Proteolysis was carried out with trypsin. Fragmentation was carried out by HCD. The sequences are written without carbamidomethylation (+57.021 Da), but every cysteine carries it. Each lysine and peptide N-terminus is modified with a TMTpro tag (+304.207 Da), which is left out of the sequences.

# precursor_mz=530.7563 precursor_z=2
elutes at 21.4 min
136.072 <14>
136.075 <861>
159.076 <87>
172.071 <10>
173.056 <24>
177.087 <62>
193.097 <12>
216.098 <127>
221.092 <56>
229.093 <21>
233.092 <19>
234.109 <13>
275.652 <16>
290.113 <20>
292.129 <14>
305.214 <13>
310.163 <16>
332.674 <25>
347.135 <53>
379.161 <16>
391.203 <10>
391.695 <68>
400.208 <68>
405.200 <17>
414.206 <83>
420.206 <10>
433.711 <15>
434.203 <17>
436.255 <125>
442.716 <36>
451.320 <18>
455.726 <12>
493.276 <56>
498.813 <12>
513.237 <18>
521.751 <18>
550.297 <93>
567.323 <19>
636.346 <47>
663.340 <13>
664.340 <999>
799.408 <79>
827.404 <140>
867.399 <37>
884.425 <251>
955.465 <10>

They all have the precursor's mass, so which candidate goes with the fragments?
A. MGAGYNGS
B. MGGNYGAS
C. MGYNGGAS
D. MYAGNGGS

B.

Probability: 99%
Fragment matches: b4+ (664.340) | imm(Y) (136.075) | b6+ (884.425) | b5+ (827.404) | y3-H2O+ (216.098) | b1+ (436.255) | b3+ (550.297) | y2-H2O+ (159.076) | a5+ (799.408) | y2+ (177.087) | b2+ (493.276) | internal YG (221.092) | a4+ (636.346) | b6-NH3+ (867.399) | internal GGN (229.093) | precursor-H2O++ (521.751) | y4-H2O+ (379.161) | internal YGA (292.129) | y3+ (234.109) | cleaved tag (305.214) | internal YG-CO (193.097) | b7+ (955.465) | internal GN (172.071)